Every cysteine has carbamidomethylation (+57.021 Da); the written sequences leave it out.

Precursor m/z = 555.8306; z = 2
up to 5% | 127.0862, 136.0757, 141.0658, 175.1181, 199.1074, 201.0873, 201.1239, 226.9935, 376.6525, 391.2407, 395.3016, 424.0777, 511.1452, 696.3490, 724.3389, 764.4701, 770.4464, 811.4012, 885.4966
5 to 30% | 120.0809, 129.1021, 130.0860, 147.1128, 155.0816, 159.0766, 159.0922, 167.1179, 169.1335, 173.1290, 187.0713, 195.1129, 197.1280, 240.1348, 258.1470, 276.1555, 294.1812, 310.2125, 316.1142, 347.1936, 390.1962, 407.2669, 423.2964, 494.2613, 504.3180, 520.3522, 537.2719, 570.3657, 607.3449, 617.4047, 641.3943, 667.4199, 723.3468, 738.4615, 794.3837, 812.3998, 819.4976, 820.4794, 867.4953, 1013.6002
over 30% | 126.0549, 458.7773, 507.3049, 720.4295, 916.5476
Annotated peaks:
* 507.30 = y9^2+
* 916.55 = y8
* 458.78 = y8^2+
* 720.43 = y6
* 147.11 = y1
* 1013.60 = y9
* 129.10 = y1-H2O
* 169.13 = internal PV-CO
* 167.12 = a2
* 494.26 = y4
* 120.08 = imm(F)
* 195.11 = b2
* 197.13 = internal PV
* 130.09 = y1-NH3
* 607.34 = y5
* 310.21 = internal PVL
* 819.50 = y7
* 276.16 = y2
* 258.15 = y2-H2O
* 407.27 = internal PPVL
* 520.35 = internal PPVLI
* 617.40 = b6
* 347.19 = y3
* 667.42 = internal PPVLIF
* 504.32 = b5
* 423.30 = internal PVLI
* 294.18 = internal PPV
* 570.37 = internal PVLIF
* 764.47 = b7
* 201.09 = internal AE
Proposed sequence: PPPVLIFAEK - very high
Molecular formula: C55H87N11O13
Calculated monoisotopic mass: 1109.6485 Da
Precursor error: -1.7 ppm
Intensity explained: 72%
Protein: Probable ATP-dependent RNA helicase DDX41 (DDX41, Q9UJV9)
Neutral mass: 1109.647 Da
Termini: one end was not made by the enzyme

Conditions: The sample was sourced from Homo sapiens. Protease used: trypsin. For these measurements the instrument was Orbitrap Exploris 480 and fragmentation was done by HCD.